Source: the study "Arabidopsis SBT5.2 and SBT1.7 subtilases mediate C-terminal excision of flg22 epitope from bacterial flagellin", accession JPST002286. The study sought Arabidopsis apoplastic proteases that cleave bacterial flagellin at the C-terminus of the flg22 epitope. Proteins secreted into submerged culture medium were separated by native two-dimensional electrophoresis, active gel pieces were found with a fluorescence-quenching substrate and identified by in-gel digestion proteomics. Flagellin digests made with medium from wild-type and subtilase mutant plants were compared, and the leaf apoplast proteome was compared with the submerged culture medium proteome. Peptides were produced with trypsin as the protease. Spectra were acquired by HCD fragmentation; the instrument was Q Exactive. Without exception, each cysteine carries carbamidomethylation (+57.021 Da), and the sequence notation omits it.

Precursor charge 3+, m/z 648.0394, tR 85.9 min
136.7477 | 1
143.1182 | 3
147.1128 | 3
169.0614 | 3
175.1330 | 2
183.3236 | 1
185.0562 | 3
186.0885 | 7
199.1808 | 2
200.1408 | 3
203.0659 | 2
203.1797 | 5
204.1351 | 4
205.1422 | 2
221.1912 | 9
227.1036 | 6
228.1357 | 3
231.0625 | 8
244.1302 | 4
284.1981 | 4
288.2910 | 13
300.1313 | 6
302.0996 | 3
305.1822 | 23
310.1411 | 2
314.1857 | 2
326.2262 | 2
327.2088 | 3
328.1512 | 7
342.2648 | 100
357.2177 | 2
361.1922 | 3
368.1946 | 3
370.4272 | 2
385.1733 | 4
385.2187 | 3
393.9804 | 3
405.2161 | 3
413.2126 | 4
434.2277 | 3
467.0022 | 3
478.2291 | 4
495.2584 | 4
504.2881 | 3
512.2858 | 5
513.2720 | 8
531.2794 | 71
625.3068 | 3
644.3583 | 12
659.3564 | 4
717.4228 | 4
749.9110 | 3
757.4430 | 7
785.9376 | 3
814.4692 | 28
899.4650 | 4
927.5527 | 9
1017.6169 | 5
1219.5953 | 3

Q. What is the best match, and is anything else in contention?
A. ANNLVFLSGVLGLIPETGK - high

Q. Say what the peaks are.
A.
mz,ion
531.28,y5
814.47,y8
305.18,y3
644.36,y6
927.55,y9
513.27,y5-H2O
757.44,y7
328.15,int(PET)
186.09,b2
227.10,int(PE)
300.13,b3
512.29,b5
899.47,b9-NH3
413.21,b4
659.36,b6
284.20,int(LGL)
385.17,int(PETG)
204.14,y2
495.26,b5-NH3
244.13,int(SGV)
385.22,a4
228.14,int(NL)
434.23,y4
405.22,int(FLSG)
169.06,b2-NH3
200.14,int(NL-CO)
147.11,y1
310.14,int(PET-H2O)

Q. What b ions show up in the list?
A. b2, b3, b4, b5 and b6.

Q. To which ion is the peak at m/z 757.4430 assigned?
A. The peak at m/z 757.4430 belongs to y7, i.e. the last 7 residues (LIPETGK), charge 1+.

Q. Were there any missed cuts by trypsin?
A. None were missed.